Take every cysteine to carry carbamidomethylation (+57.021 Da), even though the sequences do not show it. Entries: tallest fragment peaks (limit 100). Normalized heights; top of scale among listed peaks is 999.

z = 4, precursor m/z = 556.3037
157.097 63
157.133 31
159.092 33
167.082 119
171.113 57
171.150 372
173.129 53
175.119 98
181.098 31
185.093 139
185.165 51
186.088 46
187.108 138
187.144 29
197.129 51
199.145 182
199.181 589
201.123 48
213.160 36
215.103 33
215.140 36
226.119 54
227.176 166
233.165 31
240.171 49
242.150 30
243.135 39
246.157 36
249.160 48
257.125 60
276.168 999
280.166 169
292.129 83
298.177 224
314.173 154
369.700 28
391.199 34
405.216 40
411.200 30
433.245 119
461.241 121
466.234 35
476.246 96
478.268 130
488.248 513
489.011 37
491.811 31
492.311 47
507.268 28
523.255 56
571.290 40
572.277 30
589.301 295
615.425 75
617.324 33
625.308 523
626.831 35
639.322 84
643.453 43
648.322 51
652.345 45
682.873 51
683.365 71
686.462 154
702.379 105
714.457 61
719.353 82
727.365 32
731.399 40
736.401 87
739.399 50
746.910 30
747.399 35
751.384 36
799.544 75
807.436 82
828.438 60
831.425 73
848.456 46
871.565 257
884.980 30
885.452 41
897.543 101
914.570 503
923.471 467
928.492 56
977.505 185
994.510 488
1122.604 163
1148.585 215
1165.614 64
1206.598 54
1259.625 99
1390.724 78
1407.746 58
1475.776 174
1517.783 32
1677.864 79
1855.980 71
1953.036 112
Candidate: unidentified
Observed mass: 2221.186 Da

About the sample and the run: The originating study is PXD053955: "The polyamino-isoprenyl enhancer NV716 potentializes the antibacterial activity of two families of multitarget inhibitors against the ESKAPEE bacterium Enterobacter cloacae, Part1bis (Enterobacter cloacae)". Sample from Enterobacter cloacae. Sample conditions: strain: ATCC 23355; material: cell lysate; extract: streptavidin enrichment of click-labelled proteins. Digestion: trypsin. Analysis was carried out on Q Exactive Plus. Fragments with a clear isotope pattern were recalculated as singly charged ions.